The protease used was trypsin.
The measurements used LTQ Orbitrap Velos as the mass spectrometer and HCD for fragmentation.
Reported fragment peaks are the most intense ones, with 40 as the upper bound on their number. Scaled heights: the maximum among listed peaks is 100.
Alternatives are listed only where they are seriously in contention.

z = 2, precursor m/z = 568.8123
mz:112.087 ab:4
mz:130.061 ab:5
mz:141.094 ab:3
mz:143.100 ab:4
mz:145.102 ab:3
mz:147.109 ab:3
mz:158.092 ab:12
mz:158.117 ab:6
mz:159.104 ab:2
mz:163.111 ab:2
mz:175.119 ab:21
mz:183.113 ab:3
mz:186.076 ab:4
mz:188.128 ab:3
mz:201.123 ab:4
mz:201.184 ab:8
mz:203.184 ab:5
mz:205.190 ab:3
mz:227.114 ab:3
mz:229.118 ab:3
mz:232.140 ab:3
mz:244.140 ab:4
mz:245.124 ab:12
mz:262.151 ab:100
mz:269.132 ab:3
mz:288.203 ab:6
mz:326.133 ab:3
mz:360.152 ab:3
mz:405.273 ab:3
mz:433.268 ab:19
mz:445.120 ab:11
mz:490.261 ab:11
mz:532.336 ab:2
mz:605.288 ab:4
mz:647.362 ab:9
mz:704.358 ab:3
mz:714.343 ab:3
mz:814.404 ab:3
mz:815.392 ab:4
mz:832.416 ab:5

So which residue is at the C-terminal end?
It is arginine (R).

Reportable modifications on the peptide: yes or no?
Yes, it is modified: an iTRAQ 8-plex tag on the N-terminus.

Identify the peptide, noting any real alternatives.
(itraq8)-QVDLDSR
Probability: 99%

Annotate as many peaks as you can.
R-NH3 immonium at 112.087 | y1-NH3 at 158.092 | y1 at 175.119 | internal DL-CO at 201.123 | internal DL at 229.118 | y2-H2O at 244.140 | y2-NH3 at 245.124 | y2 at 262.151 | y3-NH3 at 360.152 | a1 at 405.273 | b1 at 433.268 | y4 at 490.261 | b2 at 532.336 | y5 at 605.288 | b3 at 647.362 | y6 at 704.358

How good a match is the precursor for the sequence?
Computed m/z 568.8143, giving -3.5 ppm error.

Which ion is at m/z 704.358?
The peak at m/z 704.358 is the ion y6, which here means the last 6 residues (VDLDSR), charge 1+.

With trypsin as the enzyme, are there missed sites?
The peptide contains none.